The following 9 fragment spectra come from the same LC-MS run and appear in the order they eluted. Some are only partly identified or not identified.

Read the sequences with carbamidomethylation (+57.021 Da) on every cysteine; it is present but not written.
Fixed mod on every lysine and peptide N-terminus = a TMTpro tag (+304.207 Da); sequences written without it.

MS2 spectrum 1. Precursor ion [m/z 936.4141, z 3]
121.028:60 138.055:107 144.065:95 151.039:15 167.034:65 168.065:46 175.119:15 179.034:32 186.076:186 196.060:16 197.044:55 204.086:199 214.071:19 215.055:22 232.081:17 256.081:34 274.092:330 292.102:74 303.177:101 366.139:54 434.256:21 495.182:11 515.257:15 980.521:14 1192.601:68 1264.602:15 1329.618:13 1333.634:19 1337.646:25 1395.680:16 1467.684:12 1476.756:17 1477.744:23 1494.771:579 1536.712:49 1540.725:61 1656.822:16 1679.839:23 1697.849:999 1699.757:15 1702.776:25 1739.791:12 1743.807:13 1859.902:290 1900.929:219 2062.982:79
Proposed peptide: no peptide assigned

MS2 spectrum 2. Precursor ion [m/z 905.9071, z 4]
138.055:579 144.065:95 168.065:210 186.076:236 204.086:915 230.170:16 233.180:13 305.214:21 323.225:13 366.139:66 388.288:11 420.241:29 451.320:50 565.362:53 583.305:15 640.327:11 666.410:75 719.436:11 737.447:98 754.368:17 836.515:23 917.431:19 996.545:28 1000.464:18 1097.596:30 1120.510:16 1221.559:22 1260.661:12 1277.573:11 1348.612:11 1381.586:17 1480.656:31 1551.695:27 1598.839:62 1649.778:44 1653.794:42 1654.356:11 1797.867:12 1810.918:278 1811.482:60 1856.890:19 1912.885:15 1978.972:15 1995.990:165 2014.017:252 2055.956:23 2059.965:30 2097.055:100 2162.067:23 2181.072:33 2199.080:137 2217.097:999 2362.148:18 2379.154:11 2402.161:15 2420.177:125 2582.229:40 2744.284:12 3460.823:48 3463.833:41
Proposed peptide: DYGNYTCVATNK with an N-glycan of about 1607 Da, composition not settled [probable]
Matched peaks: 2217.097 [Y1], 204.086 [HexNAc oxonium], 138.055 [HexNAc fragment oxonium], 2014.017 [Y0], 186.076 [HexNAc-H2O oxonium], 168.065 [HexNAc-2H2O oxonium], 2420.177 [Y2], 737.447 [y4], 144.065 [HexNAc fragment oxonium], 666.410 [y3], 366.139 [HexHexNAc oxonium], 565.362 [y2], 451.320 [y1], 2582.229 [Y3], 1097.596 [y7], 420.241 [b1], 996.545 [y6], 836.515 [y5], 305.214 [whole tag], 917.431 [b5], 1000.464 [b6-H2O], 754.368 [b4], 583.305 [b2], 2744.284 [Y4], 1260.661 [y8], 1277.573 [b8], 719.436 [y4-H2O], 640.327 [b3], 1348.612 [b9]

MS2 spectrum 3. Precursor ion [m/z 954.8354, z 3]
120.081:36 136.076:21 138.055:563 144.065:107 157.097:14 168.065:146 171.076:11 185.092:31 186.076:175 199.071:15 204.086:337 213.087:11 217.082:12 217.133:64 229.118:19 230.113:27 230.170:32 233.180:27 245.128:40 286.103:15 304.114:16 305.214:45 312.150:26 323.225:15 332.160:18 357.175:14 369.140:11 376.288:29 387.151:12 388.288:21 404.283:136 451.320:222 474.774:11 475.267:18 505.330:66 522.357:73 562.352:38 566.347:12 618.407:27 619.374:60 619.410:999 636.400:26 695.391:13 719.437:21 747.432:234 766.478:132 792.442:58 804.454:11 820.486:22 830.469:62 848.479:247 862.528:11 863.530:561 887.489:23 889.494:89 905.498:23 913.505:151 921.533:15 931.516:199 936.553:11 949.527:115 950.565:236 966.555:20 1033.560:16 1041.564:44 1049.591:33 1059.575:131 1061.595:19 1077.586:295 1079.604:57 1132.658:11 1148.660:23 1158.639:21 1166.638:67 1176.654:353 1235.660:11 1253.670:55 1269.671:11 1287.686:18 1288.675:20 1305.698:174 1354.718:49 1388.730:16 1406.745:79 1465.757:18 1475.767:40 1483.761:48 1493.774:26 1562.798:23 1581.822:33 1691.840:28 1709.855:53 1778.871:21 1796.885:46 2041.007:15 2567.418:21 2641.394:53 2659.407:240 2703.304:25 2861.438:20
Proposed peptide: VTGGQTTQVETSSESPFPAK with O-linked sugar of composition HexNAc1 (+203.079 Da) (unlocalised) [probable]
Matched peaks: 619.410 [y3], 138.055 [HexNAc fragment oxonium], 863.530 [y5], 1176.654 [b9], 204.086 [HexNAc oxonium], 1077.586 [b8], 848.479 [b6], 2659.407 [Y0], 950.565 [y6], 747.432 [b5], 451.320 [y1], 931.516 [b7-H2O], 186.076 [HexNAc-H2O oxonium], 1305.698 [b10], 168.065 [HexNAc-2H2O oxonium], 404.283 [b1], 766.478 [y4], 1059.575 [b8-H2O], 949.527 [b7], 144.065 [HexNAc fragment oxonium], 1406.745 [b11], 522.357 [y2], 1166.638 [y8], 505.330 [b2], 217.133 [int. PF-CO], 830.469 [b6-H2O], 619.374 [b4], 1079.604 [y7], 1253.670 [y9], 1709.855 [b14], 1354.718 [y10], 1483.761 [y11], 1796.885 [b15], 305.214 [whole tag], 245.128 [int. PF], 1475.767 [b12-H2O], 562.352 [b3], 120.081 [F immonium], 1049.591 [a8], 185.092 [int. SP], 376.288 [a1], 1691.840 [b14-H2O], 230.113 [int. QT], 1493.774 [b12], 1562.798 [b13-H2O], 1148.660 [a9], 820.486 [a6], 1778.871 [b15-H2O], 1158.639 [b9-H2O], 719.437 [a5], 1288.675 [b10-NH3], 1061.595 [y7-H2O], 229.118 [int. VE], 1465.757 [y11-H2O], 332.160 [int. SPF], 1287.686 [b10-H2O], 1388.730 [b11-H2O], 304.114 [int. SSE], 2041.007 [b17], 286.103 [int. SSE-H2O], 921.533 [a7], 199.071 [int. SE-H2O], 157.097 [int. SP-CO], 357.175 [int. QVE], 217.082 [int. SE], 1235.660 [y9-H2O]

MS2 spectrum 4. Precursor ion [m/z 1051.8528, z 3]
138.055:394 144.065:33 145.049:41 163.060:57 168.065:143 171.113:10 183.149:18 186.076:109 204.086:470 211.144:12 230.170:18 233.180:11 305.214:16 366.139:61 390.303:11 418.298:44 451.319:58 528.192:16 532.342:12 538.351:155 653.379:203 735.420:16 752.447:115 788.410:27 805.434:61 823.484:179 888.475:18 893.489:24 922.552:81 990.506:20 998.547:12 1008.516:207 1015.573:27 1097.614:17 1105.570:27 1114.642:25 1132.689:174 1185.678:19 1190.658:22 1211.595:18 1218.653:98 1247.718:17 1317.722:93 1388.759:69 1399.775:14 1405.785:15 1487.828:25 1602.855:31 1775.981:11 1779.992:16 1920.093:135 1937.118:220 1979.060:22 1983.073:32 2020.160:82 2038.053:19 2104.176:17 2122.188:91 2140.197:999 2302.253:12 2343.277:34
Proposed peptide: LN[Glycan:HexNAc2Hex5]GTDPIVAVDSK [probable]
PTMs: an N-glycan of composition HexNAc2Hex5 on N2
Protein: Prolow-density lipoprotein receptor-related protein 1 (Lrp1, G3V928)
Position in protein: 4075-4087
Matched peaks: 2140.197 [Y1], 204.086 [HexNAc oxonium], 138.055 [HexNAc fragment oxonium], 1937.118 [Y0], 653.379 [y3], 823.484 [y5], 1132.689 [y8], 538.351 [y2], 168.065 [HexNAc-2H2O oxonium], 752.447 [y4], 186.076 [HexNAc-H2O oxonium], 922.552 [y6], 1388.759 [y11-NH3], 366.139 [HexHexNAc oxonium], 805.434 [b5], 451.319 [y1], 418.298 [b1], 2343.277 [Y2], 144.065 [HexNAc fragment oxonium], 1015.573 [b7], 788.410 [b5-NH3], 1114.642 [b8], 1185.678 [b9], 183.149 [int. PI-CO], 1247.718 [y9], 1097.614 [b8-NH3], 735.420 [y4-NH3], 305.214 [whole tag], 528.192 [Hex2HexNAc oxonium], 1405.785 [y11], 1399.775 [b11], 998.547 [b7-NH3], 211.144 [int. PI], 532.342 [b2], 390.303 [a1], 171.113 [int. VA]

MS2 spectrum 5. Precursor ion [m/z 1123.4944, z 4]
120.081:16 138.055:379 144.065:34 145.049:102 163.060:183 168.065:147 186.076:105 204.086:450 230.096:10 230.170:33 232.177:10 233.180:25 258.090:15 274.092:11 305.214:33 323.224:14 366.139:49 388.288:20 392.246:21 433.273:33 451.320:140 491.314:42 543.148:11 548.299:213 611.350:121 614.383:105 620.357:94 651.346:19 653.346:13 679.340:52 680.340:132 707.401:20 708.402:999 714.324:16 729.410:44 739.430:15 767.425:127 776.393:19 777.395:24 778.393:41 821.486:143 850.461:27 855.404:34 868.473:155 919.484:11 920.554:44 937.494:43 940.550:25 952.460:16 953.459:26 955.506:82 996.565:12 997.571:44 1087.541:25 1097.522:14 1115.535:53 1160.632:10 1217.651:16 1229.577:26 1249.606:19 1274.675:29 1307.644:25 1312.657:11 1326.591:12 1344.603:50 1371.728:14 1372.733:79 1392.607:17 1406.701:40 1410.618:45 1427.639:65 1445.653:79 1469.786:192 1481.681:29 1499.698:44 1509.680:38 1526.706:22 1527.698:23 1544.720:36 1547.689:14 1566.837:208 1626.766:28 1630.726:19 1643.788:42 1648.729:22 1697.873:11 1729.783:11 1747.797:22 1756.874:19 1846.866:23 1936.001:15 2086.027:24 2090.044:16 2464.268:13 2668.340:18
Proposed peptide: not identified

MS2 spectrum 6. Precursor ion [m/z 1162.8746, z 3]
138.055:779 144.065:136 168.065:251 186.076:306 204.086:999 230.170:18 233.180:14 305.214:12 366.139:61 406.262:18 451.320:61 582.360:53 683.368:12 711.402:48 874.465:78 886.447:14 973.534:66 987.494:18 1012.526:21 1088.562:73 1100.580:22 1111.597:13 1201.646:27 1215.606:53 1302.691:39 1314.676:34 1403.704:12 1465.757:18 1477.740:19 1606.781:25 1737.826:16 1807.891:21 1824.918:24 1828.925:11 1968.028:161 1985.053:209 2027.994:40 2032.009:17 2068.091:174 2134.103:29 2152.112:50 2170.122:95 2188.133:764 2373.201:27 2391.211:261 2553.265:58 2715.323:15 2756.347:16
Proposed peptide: TN[Glycan:HexNAc5Hex3]YTIDVYEMK [probable]
PTMs: an N-glycan of composition HexNAc5Hex3 on N2
Protein: Glutamate receptor 3 (Gria3, P19492)
Position in protein: 373-383
Matched peaks: 204.086 [HexNAc oxonium], 138.055 [HexNAc fragment oxonium], 2188.133 [Y1], 186.076 [HexNAc-H2O oxonium], 2391.211 [Y2], 168.065 [HexNAc-2H2O oxonium], 1985.053 [Y0], 144.065 [HexNAc fragment oxonium], 874.465 [y4], 1088.562 [y6], 973.534 [y5], 366.139 [HexHexNAc oxonium], 451.320 [y1], 2553.265 [Y3], 582.360 [y2], 711.402 [y3], 1302.691 [y8], 1201.646 [y7], 1012.526 [b6], 1465.757 [y9], 406.262 [b1], 2715.323 [Y4], 1111.597 [b7], 305.214 [whole tag], 683.368 [b3], 1403.704 [b9]

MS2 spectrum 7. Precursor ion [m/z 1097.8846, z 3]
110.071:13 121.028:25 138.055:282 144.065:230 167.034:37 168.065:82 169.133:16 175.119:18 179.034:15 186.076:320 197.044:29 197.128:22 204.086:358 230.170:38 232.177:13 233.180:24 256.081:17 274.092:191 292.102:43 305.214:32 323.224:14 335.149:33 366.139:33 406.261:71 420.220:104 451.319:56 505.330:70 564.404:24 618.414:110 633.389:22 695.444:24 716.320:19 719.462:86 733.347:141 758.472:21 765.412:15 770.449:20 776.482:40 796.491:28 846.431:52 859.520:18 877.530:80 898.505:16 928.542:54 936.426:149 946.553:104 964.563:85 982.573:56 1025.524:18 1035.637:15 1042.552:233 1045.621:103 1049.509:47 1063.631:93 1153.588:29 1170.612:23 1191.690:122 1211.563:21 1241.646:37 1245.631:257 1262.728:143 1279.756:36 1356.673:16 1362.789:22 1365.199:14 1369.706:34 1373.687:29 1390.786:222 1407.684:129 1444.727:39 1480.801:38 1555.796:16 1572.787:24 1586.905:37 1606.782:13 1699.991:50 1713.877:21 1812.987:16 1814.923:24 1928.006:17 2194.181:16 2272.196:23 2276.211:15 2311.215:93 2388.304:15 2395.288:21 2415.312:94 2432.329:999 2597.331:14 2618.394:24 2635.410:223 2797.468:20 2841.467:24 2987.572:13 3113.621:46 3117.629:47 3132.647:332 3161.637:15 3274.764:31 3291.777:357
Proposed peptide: TVLTGTSVQAQPVLPTDSASR and O-linked sugar of composition HexNAc2Hex1NeuAc1 (+859.307 Da), position not fixed by the fragments [probable]
Matched peaks: 2432.329 [Y0], 204.086 [HexNAc oxonium], 186.076 [HexNAc-H2O oxonium], 138.055 [HexNAc fragment oxonium], 1042.552 [y10], 144.065 [HexNAc fragment oxonium], 2635.410 [Y1], 1390.786 [b11], 274.092 [NeuAc-H2O oxonium], 1262.728 [b10], 733.347 [y7], 1191.690 [b9], 618.414 [b3], 946.553 [b7-H2O], 420.220 [y4], 1045.621 [b8-H2O], 1063.631 [b8], 719.462 [b4], 964.563 [b7], 168.065 [HexNAc-2H2O oxonium], 877.530 [b6], 406.261 [b1], 505.330 [b2], 846.431 [y8], 1699.991 [b14], 292.102 [NeuAc oxonium], 776.482 [b5], 1241.646 [y12], 1586.905 [b13], 1369.706 [y13], 366.139 [HexHexNAc oxonium], 305.214 [whole tag], 1153.588 [y11-NH3], 1814.923 [y18], 1170.612 [y11], 197.128 [int. PV], 1362.789 [a11], 1713.877 [y17], 758.472 [b5-H2O], 716.320 [y7-NH3], 1025.524 [y10-NH3], 175.119 [y1], 859.520 [b6-H2O], 1928.006 [y19], 1555.796 [y15], 169.133 [int. PV-CO], 1035.637 [a8]

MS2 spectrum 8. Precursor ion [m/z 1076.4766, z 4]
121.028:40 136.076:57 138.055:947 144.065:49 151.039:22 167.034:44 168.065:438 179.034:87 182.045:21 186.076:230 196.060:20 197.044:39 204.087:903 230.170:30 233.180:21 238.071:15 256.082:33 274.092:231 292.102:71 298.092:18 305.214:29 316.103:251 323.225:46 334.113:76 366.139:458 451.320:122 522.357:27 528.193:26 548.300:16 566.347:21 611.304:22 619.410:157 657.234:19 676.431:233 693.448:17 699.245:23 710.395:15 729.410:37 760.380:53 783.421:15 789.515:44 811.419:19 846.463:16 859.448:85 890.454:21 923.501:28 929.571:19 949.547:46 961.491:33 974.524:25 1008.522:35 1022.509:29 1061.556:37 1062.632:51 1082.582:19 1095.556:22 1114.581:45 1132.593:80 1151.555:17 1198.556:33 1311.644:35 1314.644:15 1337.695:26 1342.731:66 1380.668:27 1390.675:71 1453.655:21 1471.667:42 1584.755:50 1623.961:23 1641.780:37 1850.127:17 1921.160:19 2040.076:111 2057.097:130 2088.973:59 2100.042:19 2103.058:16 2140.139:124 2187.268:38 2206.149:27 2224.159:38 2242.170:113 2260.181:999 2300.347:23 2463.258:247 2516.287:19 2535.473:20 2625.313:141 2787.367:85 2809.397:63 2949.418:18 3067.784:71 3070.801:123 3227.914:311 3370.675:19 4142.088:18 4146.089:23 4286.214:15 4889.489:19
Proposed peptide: N[Glycan:HexNAc5Hex4NeuAc2]STLCDLCIGPAK [probable]
PTMs: an N-glycan of composition HexNAc5Hex4NeuAc2 on N1
Matched peaks: 2260.181 [Y1], 138.055 [HexNAc fragment oxonium], 204.087 [HexNAc oxonium], 366.139 [HexHexNAc oxonium], 168.065 [HexNAc-2H2O oxonium], 2463.258 [Y2], 676.431 [y4], 274.092 [NeuAc-H2O oxonium], 186.076 [HexNAc-H2O oxonium], 619.410 [y3], 2625.313 [Y3], 2057.097 [Y0], 451.320 [y1], 2787.367 [Y4], 292.102 [NeuAc oxonium], 1062.632 [y7], 144.065 [HexNAc fragment oxonium], 949.547 [y6], 789.515 [y5], 305.214 [whole tag], 522.357 [y2], 1337.695 [y9], 528.193 [Hex2HexNAc oxonium], 657.234 [HexHexNAcNeuAc oxonium], 811.419 [y12-NH3²⁺], 2949.418 [Y5]

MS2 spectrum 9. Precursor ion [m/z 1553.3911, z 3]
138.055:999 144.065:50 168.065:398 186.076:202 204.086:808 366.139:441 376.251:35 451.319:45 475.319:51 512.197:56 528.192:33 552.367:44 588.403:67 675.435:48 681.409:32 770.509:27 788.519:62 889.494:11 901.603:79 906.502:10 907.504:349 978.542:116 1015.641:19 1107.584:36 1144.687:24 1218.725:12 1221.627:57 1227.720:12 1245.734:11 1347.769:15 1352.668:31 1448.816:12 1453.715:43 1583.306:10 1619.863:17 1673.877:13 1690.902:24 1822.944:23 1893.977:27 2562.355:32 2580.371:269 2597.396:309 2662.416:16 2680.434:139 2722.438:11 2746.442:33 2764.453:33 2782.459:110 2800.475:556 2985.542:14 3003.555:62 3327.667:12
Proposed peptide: AVISLLNETMNEAPEETK carrying about 2061 Da of N-glycan of unsettled composition [probable]
Matched peaks: 138.055 [HexNAc fragment oxonium], 204.086 [HexNAc oxonium], 2800.475 [Y1], 366.139 [HexHexNAc oxonium], 168.065 [HexNAc-2H2O oxonium], 907.504 [y5], 2597.396 [Y0], 186.076 [HexNAc-H2O oxonium], 978.542 [y6], 901.603 [b6], 588.403 [b3], 788.519 [b5], 3003.555 [Y2], 1221.627 [y8], 512.197 [HexHexNAcFuc oxonium], 475.319 [b2], 144.065 [HexNAc fragment oxonium], 675.435 [b4], 451.319 [y1], 552.367 [y2], 1453.715 [y10], 1107.584 [y7], 376.251 [b1], 528.192 [Hex2HexNAc oxonium], 681.409 [y3], 1352.668 [y9], 770.509 [b5-H2O], 1690.902 [b13], 1144.687 [b8], 1015.641 [b7], 1619.863 [b12], 1673.877 [b13-NH3], 1227.720 [b9-H2O], 3327.667 [Y4], 889.494 [y5-H2O], 1245.734 [b9], 1583.306 [Y3²⁺]

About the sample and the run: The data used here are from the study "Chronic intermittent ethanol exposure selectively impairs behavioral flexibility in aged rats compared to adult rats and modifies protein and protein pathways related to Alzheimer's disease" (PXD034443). Source organism: Rattus norvegicus. Recorded for this sample: material: hippocampus; time: aged (70 weeks old at start); tmt mix: ethanol gavage and water gavage rats; fraction: 23. Digestion enzyme: trypsin. Mass spectrometer used: Q Exactive HF.